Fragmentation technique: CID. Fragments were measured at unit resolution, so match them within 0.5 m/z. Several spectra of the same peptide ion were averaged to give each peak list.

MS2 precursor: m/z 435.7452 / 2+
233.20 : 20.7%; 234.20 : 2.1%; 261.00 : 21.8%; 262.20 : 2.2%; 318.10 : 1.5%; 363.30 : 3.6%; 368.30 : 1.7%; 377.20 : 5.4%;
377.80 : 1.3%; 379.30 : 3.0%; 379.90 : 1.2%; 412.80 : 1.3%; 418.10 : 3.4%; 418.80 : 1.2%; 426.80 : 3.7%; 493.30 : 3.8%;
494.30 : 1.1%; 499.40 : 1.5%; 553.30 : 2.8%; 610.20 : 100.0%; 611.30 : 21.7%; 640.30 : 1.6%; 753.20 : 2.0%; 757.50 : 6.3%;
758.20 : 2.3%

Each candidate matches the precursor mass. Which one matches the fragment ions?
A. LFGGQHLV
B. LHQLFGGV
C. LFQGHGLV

A, i.e. LFGGQHLV. Count of matched b and y ions: 10 for A, 4 for B and 7 for C.

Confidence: very high
Interpreted peaks: 233.20 is a2, 261.00 is b2, 377.20 is b7 2+, 379.30 is y7 2+, 426.80 is prec-H2O 2+, 553.30 is y5, 610.20 is y6, 611.30 is y6 isotope, 640.30 is b6, 753.20 is b7, 757.50 is y7